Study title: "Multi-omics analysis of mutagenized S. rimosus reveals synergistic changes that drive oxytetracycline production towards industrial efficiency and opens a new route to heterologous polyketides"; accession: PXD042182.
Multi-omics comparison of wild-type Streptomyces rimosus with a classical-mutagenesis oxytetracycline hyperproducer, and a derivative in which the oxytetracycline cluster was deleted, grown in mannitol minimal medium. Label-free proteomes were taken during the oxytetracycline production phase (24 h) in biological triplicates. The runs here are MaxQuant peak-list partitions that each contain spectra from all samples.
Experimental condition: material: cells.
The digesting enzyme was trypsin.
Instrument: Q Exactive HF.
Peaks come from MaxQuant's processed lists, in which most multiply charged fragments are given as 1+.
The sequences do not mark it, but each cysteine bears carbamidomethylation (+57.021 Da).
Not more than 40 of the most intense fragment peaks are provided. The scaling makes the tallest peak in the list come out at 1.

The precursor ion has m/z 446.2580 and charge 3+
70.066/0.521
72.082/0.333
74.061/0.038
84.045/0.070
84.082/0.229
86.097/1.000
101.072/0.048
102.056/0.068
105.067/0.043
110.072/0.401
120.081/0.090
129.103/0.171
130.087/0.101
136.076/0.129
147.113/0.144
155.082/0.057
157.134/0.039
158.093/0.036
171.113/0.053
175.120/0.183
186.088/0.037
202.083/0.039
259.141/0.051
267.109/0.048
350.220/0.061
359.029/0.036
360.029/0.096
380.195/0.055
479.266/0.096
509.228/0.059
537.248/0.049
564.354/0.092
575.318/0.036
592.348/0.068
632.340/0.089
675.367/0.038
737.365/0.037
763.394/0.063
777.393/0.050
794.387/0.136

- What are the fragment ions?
  y1 +K at 147.113, y1 2+ at 74.061, y5 at 575.318, y6 +G at 632.340, b3 +VLH at 350.220, b4 +E at 479.266, b5 +L at 592.348, y1-H2O at 129.103, y1-NH3 at 130.087, a5 at 564.354, int. GQ-CO at 158.093, int. LG at 171.113, int. GQ at 186.088, int. SN at 202.083, int. HE at 267.109, int. LHE at 380.195, imm. V at 72.082, imm. E-H2O at 84.045, imm. K-NH3 at 84.082, imm. L/I at 86.097, imm. Q at 101.072, imm. E at 102.056, imm. H at 110.072

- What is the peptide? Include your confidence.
  VLHELLGQSNVK, probability 0.99

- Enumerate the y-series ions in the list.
  y1, y5 and y6.

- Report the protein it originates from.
  Sulfurtransferase (SRIMR7_16605, A0ABY3Z0J4), residues 247 to 258.

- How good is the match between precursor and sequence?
  Computed m/z 446.2576, giving +0.8 ppm error.

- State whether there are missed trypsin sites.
  The peptide contains none.